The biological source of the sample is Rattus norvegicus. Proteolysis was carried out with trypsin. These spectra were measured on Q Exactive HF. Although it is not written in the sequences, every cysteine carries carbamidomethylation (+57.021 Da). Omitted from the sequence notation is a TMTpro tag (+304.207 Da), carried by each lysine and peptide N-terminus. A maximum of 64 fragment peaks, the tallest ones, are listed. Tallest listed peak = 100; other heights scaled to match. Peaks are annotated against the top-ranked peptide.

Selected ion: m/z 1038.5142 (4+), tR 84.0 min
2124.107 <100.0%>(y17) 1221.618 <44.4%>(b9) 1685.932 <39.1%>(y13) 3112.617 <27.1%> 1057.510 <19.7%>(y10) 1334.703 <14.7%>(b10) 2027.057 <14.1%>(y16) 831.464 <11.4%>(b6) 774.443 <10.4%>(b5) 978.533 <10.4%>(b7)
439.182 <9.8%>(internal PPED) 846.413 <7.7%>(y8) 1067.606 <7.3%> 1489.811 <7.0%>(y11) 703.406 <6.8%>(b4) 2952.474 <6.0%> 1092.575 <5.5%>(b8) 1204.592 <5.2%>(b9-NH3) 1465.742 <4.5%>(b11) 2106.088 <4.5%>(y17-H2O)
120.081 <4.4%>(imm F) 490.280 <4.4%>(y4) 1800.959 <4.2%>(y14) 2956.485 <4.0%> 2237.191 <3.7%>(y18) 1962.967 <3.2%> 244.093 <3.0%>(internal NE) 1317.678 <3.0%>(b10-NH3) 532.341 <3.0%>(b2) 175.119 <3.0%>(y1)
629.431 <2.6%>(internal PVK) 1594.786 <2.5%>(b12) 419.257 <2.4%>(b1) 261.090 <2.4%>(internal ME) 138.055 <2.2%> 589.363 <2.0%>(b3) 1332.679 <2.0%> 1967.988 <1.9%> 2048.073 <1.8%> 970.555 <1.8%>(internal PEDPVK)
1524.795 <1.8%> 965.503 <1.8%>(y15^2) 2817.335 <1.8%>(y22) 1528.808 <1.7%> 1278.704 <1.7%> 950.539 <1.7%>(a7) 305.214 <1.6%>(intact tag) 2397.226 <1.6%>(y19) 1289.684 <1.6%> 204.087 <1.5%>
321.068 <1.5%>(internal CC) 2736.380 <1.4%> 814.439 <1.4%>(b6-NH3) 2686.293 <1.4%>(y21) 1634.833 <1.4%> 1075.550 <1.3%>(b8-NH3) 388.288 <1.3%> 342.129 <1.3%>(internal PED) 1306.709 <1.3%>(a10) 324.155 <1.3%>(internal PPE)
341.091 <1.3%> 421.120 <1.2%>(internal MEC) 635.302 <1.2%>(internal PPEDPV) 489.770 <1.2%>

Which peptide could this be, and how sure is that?
NIGNAGFNEIMECCLPPEDPVKPNPGSDMIAR, probability 0.99

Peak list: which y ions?
y1, y4, y8, y10, y11, y13, y14, y15, y16, y17, y18, y19, y21 and y22.

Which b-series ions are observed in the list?
b1, b2, b3, b4, b5, b6, b7, b8, b9, b10, b11 and b12.

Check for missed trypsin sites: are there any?
Missed cleavages: none.

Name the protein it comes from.
ArfGAP with SH3 domain, ankyrin repeat and PH domain 2 (Asap2, A0A8I6GLF1), residues 494 to 525.